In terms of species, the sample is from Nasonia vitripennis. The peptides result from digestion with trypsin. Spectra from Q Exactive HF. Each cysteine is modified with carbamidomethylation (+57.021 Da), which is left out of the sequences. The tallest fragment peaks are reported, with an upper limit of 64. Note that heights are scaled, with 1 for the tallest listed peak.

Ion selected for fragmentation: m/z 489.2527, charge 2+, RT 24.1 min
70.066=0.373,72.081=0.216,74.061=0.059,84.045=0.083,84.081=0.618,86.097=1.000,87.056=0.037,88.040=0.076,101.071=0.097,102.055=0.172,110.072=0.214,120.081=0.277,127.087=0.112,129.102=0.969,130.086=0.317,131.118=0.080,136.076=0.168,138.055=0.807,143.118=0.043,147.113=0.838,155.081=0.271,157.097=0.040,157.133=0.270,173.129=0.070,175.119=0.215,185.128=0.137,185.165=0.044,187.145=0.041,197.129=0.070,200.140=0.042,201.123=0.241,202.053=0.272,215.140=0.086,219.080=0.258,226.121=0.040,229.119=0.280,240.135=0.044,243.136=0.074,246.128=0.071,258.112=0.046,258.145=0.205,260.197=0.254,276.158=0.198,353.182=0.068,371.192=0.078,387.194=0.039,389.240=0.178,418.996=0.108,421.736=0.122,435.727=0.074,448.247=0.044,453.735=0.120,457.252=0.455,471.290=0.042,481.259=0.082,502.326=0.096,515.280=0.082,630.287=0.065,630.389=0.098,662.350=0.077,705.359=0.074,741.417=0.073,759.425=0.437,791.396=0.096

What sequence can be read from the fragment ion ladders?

With a charge of 2+, the precursor at m/z 489.2527 amounts to 976.491 Da as a neutral molecule.

y series, read from the C-terminus, beginning at water plus a proton (19.018):
y1 147.113: +128.095 = K
y2 276.158: +129.045 = E
y3 389.240: +113.082 = L/I
y4 502.326: +113.086 = L/I
y5 630.389: +128.063 = Q
y6 759.425: +129.036 = E
MH+ - last y ion: 218.07 = tentatively A + M(+15.99), or M + S, order unknown

Partial sequence: {218.07}EQLLEK. Each L may be isoleucine.

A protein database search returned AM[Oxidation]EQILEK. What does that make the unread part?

218.07: AM[Oxidation], 218.073 by calculation
Its calculated mass is 976.490 Da, and the precursor gives 976.491.

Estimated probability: 99%
Peak labels: {"E-H2O immonium": 84.045, "K-NH3 immonium": 84.081, "L/I immonium": 86.097, "Q immonium": 101.071, "E immonium": 102.055, "y1-H2O": 129.102, "y1-NH3": 130.086, "y1": 147.113, "b2-CH4SO": 155.081, "b2": 219.080, "y2-H2O": 258.145, "y2": 276.158, "int EQI-H2O": 353.182, "int EQI": 371.192, "y3": 389.240, "y7-CH4SO(2+)": 421.736, "y7(2+)": 453.735, "parent-CH4SO(2+)": 457.252, "y4": 502.326, "y5": 630.389, "y6-H2O": 741.417, "y6": 759.425}